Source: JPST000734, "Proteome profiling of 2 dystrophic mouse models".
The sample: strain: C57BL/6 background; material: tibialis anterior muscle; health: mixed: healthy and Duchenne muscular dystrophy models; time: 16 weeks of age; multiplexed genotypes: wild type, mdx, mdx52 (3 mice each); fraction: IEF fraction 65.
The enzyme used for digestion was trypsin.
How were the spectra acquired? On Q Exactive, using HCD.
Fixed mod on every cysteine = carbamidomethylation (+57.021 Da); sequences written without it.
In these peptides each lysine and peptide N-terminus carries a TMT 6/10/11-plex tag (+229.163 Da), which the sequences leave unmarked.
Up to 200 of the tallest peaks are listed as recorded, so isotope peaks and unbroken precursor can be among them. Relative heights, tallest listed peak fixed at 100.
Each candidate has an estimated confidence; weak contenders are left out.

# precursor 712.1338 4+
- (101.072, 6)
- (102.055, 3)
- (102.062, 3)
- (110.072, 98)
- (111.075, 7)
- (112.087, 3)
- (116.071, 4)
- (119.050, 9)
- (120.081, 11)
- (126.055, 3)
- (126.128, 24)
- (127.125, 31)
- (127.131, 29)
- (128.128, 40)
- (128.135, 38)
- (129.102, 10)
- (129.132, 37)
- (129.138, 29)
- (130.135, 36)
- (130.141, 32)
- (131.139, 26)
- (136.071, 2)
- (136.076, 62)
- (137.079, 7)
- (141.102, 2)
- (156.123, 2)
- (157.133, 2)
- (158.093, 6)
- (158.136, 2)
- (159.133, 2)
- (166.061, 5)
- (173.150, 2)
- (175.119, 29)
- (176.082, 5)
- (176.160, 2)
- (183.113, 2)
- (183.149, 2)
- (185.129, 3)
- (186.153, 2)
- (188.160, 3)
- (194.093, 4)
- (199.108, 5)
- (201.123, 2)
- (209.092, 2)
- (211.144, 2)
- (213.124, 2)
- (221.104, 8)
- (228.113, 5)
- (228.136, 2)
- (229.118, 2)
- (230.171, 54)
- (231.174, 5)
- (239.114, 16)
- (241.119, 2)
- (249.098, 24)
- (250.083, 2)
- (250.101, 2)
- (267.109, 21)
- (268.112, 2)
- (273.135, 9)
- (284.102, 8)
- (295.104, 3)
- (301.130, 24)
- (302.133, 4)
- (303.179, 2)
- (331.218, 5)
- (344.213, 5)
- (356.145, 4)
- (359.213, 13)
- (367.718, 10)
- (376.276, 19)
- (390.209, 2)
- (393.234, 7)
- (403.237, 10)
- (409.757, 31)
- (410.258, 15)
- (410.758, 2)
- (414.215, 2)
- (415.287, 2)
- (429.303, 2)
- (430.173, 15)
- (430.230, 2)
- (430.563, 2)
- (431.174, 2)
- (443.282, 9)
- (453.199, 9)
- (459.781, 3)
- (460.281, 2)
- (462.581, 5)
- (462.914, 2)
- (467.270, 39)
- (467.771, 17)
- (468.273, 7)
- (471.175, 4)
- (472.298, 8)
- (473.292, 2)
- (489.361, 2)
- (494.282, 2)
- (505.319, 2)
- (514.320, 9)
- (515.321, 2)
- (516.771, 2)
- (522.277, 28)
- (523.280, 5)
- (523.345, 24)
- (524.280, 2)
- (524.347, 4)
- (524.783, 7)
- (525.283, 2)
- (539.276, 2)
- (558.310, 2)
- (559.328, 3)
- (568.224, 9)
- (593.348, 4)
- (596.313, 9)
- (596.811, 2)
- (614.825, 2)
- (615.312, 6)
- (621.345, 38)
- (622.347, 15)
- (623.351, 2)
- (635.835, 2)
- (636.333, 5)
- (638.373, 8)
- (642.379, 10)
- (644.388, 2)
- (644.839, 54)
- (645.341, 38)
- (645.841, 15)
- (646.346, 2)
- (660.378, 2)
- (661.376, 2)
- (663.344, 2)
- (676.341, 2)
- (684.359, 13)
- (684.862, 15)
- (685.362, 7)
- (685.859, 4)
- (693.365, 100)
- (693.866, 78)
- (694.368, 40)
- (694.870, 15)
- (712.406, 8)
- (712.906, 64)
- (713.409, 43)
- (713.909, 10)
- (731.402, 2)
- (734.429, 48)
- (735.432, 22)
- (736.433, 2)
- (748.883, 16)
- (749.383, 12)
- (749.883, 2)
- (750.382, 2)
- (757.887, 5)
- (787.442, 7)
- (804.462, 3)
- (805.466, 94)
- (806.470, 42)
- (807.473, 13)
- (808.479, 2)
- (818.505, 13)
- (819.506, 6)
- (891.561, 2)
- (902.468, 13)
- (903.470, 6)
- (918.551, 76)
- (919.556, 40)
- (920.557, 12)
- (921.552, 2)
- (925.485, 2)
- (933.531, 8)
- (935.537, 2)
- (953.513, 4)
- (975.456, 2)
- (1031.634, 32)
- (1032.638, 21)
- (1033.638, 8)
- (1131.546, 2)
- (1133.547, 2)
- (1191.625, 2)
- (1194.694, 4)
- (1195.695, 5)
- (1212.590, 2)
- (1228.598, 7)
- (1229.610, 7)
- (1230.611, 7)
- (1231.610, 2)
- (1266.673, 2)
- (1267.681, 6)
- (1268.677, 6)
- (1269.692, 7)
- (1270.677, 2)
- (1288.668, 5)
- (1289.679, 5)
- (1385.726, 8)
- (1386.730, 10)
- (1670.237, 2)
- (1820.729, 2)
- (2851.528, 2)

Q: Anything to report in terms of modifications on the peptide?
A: Yes, the peptide is modified: methylation on E13.

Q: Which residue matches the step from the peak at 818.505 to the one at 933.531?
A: The distance between the peaks is 115.026, which fits the residue mass of aspartate (D), 115.027.

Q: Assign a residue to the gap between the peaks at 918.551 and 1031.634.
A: The match is leucine or isoleucine (L/I): gap 113.083, residue mass 113.084.

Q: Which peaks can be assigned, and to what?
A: 175.12 y(1) | 303.18 y(2) | 390.21 y(3) | 818.51 y(5) | 409.76 y(5) 2+ | 933.53 y(6) | 467.27 y(6) 2+ | 524.78 y(7) 2+ | 1191.63 y(8) | 596.31 y(8) 2+ | 1288.67 y(9) | 644.84 y(9) 2+ | 430.23 y(9) 3+ | 1385.73 y(10) | 693.37 y(10) 2+ | 462.58 y(10) 3+ | 757.89 y(11) 2+ | 393.23 b(1) | 522.28 b(2) | 621.35 b(3) | 734.43 b(4) | 805.47 b(5) | 918.55 b(6) | 1031.63 b(7) | 1194.69 b(8) | 158.09 y(1)-NH3 | 635.84 y(9)-H2O 2+ | 684.36 y(10)-H2O 2+ | 748.88 y(11)-H2O 2+ | 494.28 a(2) | 593.35 a(3) | 157.13 LA-CO internal | 185.13 LA internal | 201.12 EV-CO internal | 213.12 PE[Methyl]-CO internal | 229.12 EV internal | 239.11 HE-CO internal | 241.12 PE[Methyl] internal | 249.10 HE-H2O internal | 267.11 HE internal | 273.14 YH-CO internal | 301.13 YH internal | 356.15 PE[Methyl]D internal | 414.22 LYH internal | 429.30 KA internal | 430.17 YHE internal | 453.20 PPE[Methyl]D internal | 471.18 PE[Methyl]DD internal | 473.29 DK internal | 568.22 PPE[Methyl]DD internal | 925.49 PPE[Methyl]DDK internal | 101.07 imm(Q) | 102.06 imm(E) | 110.07 imm(H) | 112.09 imm(R-NH3) | 136.08 imm(Y) | 230.17 tag ion | 126.13 tag reporter | 127.13 tag reporter | 127.13 tag reporter | 128.13 tag reporter | 128.14 tag reporter | 129.13 tag reporter | 129.14 tag reporter | 130.14 tag reporter | 130.14 tag reporter | 131.14 tag reporter | 111.08 imm(H) isotope | 137.08 imm(Y) isotope | 231.17 tag ion isotope | 250.10 HE-H2O internal isotope | 268.11 HE internal isotope | 302.13 YH internal isotope | 410.26 y(5) 2+ isotope | 410.76 y(5) 2+ 2nd isotope | 430.56 y(9) 3+ isotope | 431.17 YHE internal isotope | 462.91 y(10) 3+ isotope | 467.77 y(6) 2+ isotope | 468.27 y(6) 2+ 2nd isotope | 523.28 b(2) isotope | 524.28 b(2) 2nd isotope | 525.28 y(7) 2+ isotope | 596.81 y(8) 2+ isotope | 622.35 b(3) isotope | 623.35 b(3) 2nd isotope | 645.34 y(9) 2+ isotope | 645.84 y(9) 2+ 2nd isotope | 646.35 y(9) 2+ 3rd isotope | 684.86 y(10)-H2O 2+ isotope | 685.36 y(10)-H2O 2+ 2nd isotope | 685.86 y(10)-H2O 2+ 3rd isotope | 693.87 y(10) 2+ isotope | 694.37 y(10) 2+ 2nd isotope | 694.87 y(10) 2+ 3rd isotope | 735.43 b(4) isotope | 736.43 b(4) 2nd isotope | 749.38 y(11)-H2O 2+ isotope | 749.88 y(11)-H2O 2+ 2nd isotope | 750.38 y(11)-H2O 2+ 3rd isotope | 806.47 b(5) isotope | 807.47 b(5) 2nd isotope | 808.48 b(5) 3rd isotope | 819.51 y(5) isotope | 919.56 b(6) isotope | 920.56 b(6) 2nd isotope | 921.55 b(6) 3rd isotope | 1032.64 b(7) isotope | 1033.64 b(7) 2nd isotope | 1195.70 b(8) isotope | 1289.68 y(9) isotope | 1386.73 y(10) isotope

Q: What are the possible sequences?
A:
#1 YEVLALLYHEPPE[Methyl]DDKASQR | 85%

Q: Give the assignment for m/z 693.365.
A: The ion observed at m/z 693.365 is y(10) 2+. It represents the last 10 residues (PPEDDKASQR), charge 2+.

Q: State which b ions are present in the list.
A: b1, b2, b3, b4, b5, b6, b7 and b8.